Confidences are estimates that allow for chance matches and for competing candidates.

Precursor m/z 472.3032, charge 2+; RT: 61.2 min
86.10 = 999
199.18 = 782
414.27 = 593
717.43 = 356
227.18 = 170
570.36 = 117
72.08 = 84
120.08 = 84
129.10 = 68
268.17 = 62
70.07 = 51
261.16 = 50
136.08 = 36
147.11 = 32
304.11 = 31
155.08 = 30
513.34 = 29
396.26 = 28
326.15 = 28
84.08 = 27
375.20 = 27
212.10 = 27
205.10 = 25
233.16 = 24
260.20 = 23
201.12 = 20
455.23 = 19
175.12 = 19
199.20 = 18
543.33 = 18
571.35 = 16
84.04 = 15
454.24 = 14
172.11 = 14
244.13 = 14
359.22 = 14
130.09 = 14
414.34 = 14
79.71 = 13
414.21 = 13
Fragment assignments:
- y1 +K, 147.11
- y2 +L, 260.20
- y4 +PG, 414.27
- y5 +V, 513.34
- y6 +G, 570.36
- y7 +F, 717.43
- y7^2+, 359.22
- b2 +LI, 227.18
- y1-18, 129.10
- y1-17, 130.09
- y4-18, 396.26
- a2, 199.18
- PG internal, 155.08
- FG internal, 205.10
- PGL internal, 268.17
- Imm-P, 70.07
- Imm-V, 72.08
- Imm-K-17, 84.08
- Imm-L/I, 86.10
- Imm-F, 120.08
Suggested sequence: LIFGVPGLK
Certainty: 99%
Elemental formula: C47H78N10O10; Calculated mass: 942.5902 Da; Intensity explained: 89%; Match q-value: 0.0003; Observed mass: 942.592 Da; Order not fixed by the main ion series: P6-G7

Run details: Organism(s): Maribacter sp. MAR_2009_72. Recorded for this sample: strain: MAR_2009_72 (DSM 29384); material: cells; medium: HaHa_100V with 0.3 g/L casamino acids; treatment: galactose; dose: 2 g/L; time: harvest at OD600 0.25. Digestion enzyme: trypsin. The peptide ions were fragmented by HCD; the mass spectrometer was Q Exactive HF.